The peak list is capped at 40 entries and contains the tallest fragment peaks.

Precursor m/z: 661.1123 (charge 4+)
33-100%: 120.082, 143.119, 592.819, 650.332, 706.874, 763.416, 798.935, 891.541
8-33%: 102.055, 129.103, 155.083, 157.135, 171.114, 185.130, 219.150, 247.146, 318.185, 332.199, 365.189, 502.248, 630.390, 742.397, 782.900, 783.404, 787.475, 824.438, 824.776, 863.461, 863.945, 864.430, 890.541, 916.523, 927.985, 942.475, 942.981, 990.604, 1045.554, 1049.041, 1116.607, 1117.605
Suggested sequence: GLFVKEIEEALLDGRADLAVHSMK
Certainty: 0.99
Lower-ranked matches: none close
PTMs: none; Theoretical neutral mass: 2640.3945 Da; Error: +9.7 ppm; Share of listed intensity explained: 77%; Bond coverage: 13 of 23; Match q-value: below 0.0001; From protein: Porphobilinogen deaminase (hemC, A0A4P6HNC7); Position in protein: 59-82; Order not shown by the fragments: G1-L2, E6-I7, G14-V20, S22-K24
Annotated peaks: {"102.055": "immonium E", "120.082": "immonium F", "129.103": "y1-H2O", "143.119": "a2", "157.135": "int(AL-CO)", "171.114": "b2", "185.130": "int(AL)", "219.150": "int(FV-CO)", "247.146": "int(FV)", "318.185": "b3", "365.189": "y3", "502.248": "y4", "592.819": "y11(2+)", "650.332": "y12(2+)", "706.874": "y13(2+)", "742.397": "y20(3+)", "763.416": "y14(2+)", "787.475": "b7", "798.935": "y15(2+)", "824.438": "y22(3+)", "824.776": "y22(3+) M+1", "863.461": "y16(2+)", "916.523": "b8", "927.985": "y17(2+)", "1045.554": "b9", "1049.041": "y19(2+)", "1116.607": "b10", "1117.605": "b10 M+1"}

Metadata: The sample: material: cells; genotype: wild type; treatment: electron donor: ethanol; dose: 20 mM; medium: sulfate basal medium with cobalt and vitamin B12; time: mid-exponential phase. Digestion was done with trypsin. Precursors were fragmented using HCD; instrument: Orbitrap Exploris 480.